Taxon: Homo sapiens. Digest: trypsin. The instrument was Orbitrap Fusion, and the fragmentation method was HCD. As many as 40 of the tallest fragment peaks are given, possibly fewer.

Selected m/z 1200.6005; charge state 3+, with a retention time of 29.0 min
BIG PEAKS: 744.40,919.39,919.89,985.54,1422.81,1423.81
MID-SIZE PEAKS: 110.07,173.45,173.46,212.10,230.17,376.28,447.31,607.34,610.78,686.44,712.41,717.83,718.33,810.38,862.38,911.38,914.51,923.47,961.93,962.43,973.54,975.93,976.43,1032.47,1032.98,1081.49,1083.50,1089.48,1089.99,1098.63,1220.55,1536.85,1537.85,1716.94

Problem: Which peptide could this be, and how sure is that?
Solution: [TMT6plex]-SYSENLC[Carbamidomethyl]HVDC[Carbamidomethyl]QDLLNPNLLAGIHC[Carbamidomethyl]AK[TMT6plex] [almost certain, 99%]

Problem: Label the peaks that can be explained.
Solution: 376.28 y1 | 447.31 y2 | 607.34 y3 | 744.40 y4 | 914.51 y6 | 985.54 y7 | 1098.63 y8 | 1422.81 y11 | 1536.85 y12 | 810.38 b5 | 923.47 b6 | 1083.50 b7 | 1220.55 b8 | 610.78 b8++ | 717.83 b10++ | 919.39 b13++ | 975.93 b14++ | 1032.47 b15++ | 1089.48 b16++ | 212.10 NP internal | 110.07 imm(H) | 230.17 cleaved tag | 718.33 b10++ isotope | 919.89 b13++ isotope | 976.43 b14++ isotope | 1032.98 b15++ isotope | 1423.81 y11 isotope | 1537.85 y12 isotope

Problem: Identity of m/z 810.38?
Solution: m/z: 810.38 | Ion: b5 | Description: the first 5 residues (SYSEN), charge 1+

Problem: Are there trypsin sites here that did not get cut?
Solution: None were missed.

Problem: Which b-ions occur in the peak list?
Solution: b5, b6, b7, b8, b10, b13, b14, b15 and b16.